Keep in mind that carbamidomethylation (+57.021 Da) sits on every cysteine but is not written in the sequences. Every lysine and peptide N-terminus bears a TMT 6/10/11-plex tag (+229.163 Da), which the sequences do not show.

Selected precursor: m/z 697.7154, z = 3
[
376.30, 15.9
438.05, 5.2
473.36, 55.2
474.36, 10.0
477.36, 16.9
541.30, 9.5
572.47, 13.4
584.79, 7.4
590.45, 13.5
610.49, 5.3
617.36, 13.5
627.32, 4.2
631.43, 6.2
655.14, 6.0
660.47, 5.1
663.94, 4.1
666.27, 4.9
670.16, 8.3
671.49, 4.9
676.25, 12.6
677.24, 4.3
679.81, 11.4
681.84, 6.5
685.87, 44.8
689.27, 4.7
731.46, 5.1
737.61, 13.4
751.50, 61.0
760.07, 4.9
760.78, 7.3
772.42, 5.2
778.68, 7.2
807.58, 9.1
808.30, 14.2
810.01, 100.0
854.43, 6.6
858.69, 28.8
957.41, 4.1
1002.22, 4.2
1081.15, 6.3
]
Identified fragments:
* 376.30 = y1
* 473.36 = y2
* 572.47 = y3
* 772.42 = y5
* 660.47 = b10^2
* 810.01 = b13^2
* 858.69 = b14^2
* 751.50 = b12-H2O^2
* 617.36 = b3 or y9^2
* 474.36 = y2 13C
Ranking:
- NCIPGSADFQSLVPK (99%)
Calculated mass: 2090.1236 Da
Mass error: +0.4 ppm
Intensity explained: 54%
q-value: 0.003
Protein: Kalirin (KALRN, O60229)
Position in protein: 266-280
Taxon: Homo sapiens

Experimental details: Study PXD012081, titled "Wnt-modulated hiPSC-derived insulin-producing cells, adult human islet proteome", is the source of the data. The sample was taken from Homo sapiens. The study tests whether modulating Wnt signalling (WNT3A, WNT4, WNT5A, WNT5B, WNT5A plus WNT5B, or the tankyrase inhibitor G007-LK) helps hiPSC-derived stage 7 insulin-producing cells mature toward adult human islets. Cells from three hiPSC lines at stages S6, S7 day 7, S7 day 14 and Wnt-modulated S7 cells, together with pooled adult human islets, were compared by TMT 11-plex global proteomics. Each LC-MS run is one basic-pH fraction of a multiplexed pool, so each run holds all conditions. Conditions of this sample: run type: fraction series; material: hiPSC-derived pancreatic endocrine cells and adult pancreatic islets (mixed in TMT pool); extract: basic pH reversed-phase peptide fraction. Protein digestion was performed with trypsin. Instrument: Orbitrap Fusion; fragmentation: CID. Expect fragment mass errors of up to 0.5 m/z.